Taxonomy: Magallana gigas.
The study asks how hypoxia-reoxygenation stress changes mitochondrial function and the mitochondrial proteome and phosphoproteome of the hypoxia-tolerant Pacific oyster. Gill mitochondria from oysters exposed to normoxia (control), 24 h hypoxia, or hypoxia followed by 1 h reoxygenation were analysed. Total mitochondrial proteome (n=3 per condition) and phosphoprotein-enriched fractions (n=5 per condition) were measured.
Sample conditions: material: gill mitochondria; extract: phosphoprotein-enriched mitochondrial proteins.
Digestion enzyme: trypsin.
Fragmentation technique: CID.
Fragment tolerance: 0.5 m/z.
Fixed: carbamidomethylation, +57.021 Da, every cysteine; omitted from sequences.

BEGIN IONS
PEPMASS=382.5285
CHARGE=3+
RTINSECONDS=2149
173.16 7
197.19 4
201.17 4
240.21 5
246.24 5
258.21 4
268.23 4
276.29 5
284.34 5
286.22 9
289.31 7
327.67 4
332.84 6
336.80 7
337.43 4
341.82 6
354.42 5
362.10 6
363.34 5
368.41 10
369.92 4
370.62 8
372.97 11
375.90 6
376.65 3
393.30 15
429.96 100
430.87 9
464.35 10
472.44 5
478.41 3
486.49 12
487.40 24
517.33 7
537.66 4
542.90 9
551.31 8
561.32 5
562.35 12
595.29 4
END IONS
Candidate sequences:
  ATAHDVSAFAR (confident)
Theoretical neutral mass: 1144.5625 Da | Bonds covered: 6 of 10 | Observed mass: 1144.564 Da | Residues whose order the peaks leave open: A1-T2, A3-V6
Explained peaks: {"246.24": "y2", "393.30": "y3", "464.35": "y4", "551.31": "y5", "276.29": "y5(2+)", "487.40": "y9(2+)", "173.16": "b2", "595.29": "b6", "341.82": "b7(2+)", "486.49": "b10(2+)", "368.41": "b8-H2O(2+)"}